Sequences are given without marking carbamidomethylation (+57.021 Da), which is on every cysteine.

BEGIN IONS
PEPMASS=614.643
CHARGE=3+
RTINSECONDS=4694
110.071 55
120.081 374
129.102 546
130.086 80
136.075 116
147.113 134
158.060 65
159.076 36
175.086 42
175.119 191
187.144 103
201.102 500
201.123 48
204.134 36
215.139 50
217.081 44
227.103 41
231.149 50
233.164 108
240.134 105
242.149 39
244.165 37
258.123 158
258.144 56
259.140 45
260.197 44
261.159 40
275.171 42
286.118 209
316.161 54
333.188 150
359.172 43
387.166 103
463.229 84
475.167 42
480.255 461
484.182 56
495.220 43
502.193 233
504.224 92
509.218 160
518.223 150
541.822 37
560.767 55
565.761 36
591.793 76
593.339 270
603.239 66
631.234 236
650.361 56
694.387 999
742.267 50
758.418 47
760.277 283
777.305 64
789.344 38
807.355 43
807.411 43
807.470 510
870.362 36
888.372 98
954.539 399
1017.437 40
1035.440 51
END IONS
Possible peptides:
1. (+42.01)-WGTDEEKFITIFGTR - firm, 99%
PTMs: acetylation on the N-terminus
Formula: C85H124N20O26
Theoretical neutral mass: 1840.8996 Da
Share of listed intensity explained: 78%
Backbone bonds with an ion: 13 of 14
Protein match: Annexin A5 (ANXA5, P08758)
Order taken from the database: G13-T14
Identified fragments:
175.119 → y1
333.188 → y3
480.255 → y4
593.339 → y5
694.387 → y6
807.470 → y7
954.539 → y8
541.822 → y9 2+
807.411 → y14 2+
286.118 → b2
387.166 → b3
502.193 → b4
631.234 → b5
760.277 → b6
888.372 → b7
1035.440 → b8
518.223 → b8 2+
259.140 → y2-NH3
316.161 → y3-NH3
463.229 → y4-NH3
484.182 → b4-H2O
742.267 → b6-H2O
870.362 → b7-H2O
1017.437 → b8-H2O
509.218 → b8-H2O 2+
565.761 → b9-H2O 2+
201.102 → a1
258.123 → a2
359.172 → a3
603.239 → a5
159.076 → int(GT)
187.144 → int(IT-CO)
215.139 → int(IT)
217.081 → int(TD)
233.164 → int(FI-CO)
240.134 → int(EK-H2O)
258.144 → int(EK)
261.159 → int(FI)
475.167 → int(TDEE)
120.081 → immonium F

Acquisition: The sample under study is from Homo sapiens. Sample details: clinical group: histologically normal; time: adult; material: testis; extract: SDS-PAGE gel protein fractionation; method: gel fractionation, LTQ Orbitrap Elite; fraction: 18. Digestion: trypsin. Fragmentation | HCD.